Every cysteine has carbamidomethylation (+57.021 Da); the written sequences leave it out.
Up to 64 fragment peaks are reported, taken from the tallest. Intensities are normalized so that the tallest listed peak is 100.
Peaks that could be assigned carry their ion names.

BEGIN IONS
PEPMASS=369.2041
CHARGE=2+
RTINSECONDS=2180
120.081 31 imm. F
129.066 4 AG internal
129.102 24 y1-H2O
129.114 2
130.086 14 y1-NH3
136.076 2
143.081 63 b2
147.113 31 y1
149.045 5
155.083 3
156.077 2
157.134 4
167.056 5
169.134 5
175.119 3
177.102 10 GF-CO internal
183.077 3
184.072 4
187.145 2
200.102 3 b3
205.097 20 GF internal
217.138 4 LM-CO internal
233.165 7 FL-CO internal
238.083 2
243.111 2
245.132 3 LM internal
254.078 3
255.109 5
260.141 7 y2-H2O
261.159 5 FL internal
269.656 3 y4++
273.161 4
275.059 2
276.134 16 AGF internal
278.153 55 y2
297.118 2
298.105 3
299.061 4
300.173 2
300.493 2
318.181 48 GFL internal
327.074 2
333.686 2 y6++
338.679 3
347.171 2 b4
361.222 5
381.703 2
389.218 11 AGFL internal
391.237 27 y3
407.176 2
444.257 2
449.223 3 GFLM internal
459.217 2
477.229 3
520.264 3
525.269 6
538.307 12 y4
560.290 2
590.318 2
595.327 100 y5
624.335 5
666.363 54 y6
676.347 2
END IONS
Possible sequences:
#1 AAGFLMK | 99%
Chemical formula: C34H56N8O8S; Backbone bonds with an ion: 6 of 6; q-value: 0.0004; Taxon: Dicentrarchus labrax; Neutral mass: 736.394 Da; Residues the ladder does not order: none

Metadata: The sample was sourced from Dicentrarchus labrax. Peptides were produced with trypsin as the protease. Measured on Orbitrap Exploris 480.